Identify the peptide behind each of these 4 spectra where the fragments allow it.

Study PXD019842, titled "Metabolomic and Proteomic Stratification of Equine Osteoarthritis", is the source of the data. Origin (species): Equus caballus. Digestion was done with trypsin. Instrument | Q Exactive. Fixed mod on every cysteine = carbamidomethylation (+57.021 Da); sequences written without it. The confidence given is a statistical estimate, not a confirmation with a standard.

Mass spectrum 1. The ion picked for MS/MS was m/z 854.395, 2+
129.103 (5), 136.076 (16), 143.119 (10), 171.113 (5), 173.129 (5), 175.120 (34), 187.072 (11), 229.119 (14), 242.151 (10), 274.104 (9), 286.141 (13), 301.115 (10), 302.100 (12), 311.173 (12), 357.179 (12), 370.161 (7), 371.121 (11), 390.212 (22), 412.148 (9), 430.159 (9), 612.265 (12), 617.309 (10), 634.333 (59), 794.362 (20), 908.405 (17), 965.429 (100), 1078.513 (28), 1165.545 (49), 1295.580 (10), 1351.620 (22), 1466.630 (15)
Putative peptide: AGIDGESIGNCPFSQR (prob. 99%)
Peak identities:
* 965.429 = y8
* 634.333 = y5
* 1165.545 = y10
* 175.120 = y1
* 1078.513 = y9
* 390.212 = y3
* 1351.620 = y12
* 794.362 = y6
* 908.405 = y7
* 1466.630 = y13
* 229.119 = internal ID
* 286.141 = internal GID
* 357.179 = b4
* 302.100 = internal DGE
* 612.265 = b7-18
* 187.072 = internal GE
* 143.119 = internal GI-28
* 617.309 = y5-17
* 242.151 = b3
* 274.104 = internal GES
* 171.113 = internal GI

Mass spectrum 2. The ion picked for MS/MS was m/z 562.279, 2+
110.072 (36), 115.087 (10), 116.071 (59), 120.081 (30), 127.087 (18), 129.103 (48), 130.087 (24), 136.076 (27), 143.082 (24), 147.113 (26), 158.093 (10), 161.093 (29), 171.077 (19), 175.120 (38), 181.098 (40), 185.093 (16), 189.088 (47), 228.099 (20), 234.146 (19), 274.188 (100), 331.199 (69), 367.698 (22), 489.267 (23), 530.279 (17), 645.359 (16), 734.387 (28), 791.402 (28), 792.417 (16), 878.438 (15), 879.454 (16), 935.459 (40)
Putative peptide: M[+15.9949]PSFGVSAPSK (prob. 99%)
Peak identities:
* 331.199 = y3
* 129.103 = y1-18
* 181.098 = b2-64
* 120.081 = F immonium
* 147.113 = y1
* 130.087 = y1-17
* 489.267 = y5
* 234.146 = y2
* 530.279 = precursor-64^2
* 645.359 = y7
* 879.454 = y9

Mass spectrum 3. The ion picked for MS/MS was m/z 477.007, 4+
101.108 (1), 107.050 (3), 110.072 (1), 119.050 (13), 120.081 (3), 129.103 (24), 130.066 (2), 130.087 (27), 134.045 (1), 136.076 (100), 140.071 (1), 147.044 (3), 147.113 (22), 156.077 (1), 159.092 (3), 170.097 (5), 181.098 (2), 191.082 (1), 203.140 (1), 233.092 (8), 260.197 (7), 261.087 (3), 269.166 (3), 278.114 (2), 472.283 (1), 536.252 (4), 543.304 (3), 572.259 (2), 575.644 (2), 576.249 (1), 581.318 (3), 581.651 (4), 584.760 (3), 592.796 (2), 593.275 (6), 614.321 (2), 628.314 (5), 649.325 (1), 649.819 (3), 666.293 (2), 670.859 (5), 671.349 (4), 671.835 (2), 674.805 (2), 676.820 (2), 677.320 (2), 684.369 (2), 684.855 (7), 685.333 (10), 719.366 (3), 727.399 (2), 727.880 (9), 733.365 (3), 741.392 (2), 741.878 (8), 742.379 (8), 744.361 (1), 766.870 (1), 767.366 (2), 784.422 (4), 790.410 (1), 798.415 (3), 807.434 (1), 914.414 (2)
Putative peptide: YNWRDNLDRDIALLK (prob. 99%)
Peak identities:
* 136.076 = Y immonium
* 130.087 = y1-17
* 129.103 = y1-18
* 147.113 = y1
* 260.197 = y2
* 581.651 = y14^3 M+1
* 543.304 = y13^3
* 159.092 = W immonium
* 581.318 = y14^3
* 261.087 = b2-17
* 572.259 = internal NWRD
* 278.114 = b2
* 674.805 = b10^2
* 767.366 = b12^2 M+1
* 666.293 = b10-17^2
* 101.108 = K immonium
* 766.870 = b12^2
* 472.283 = y8^2

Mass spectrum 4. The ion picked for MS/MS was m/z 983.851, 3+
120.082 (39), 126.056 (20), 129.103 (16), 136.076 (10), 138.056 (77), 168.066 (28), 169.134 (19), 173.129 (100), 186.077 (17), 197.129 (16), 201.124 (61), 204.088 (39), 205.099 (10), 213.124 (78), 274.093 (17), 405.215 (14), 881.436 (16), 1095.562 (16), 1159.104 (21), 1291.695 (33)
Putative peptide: TVFGVEPDLTREGGSIPVTLTFQEATGK (prob. 60%); else something unlisted (prob. 40%)
Peak identities:
* 173.129 = a2
* 201.124 = b2
* 120.082 = F immonium
* 1291.695 = y12
* 1159.104 = b22^2
* 169.134 = internal PV-28
* 197.129 = internal PV
* 129.103 = y1-18
* 1095.562 = y10
* 881.436 = y8
* 405.215 = b4
* 205.099 = internal FG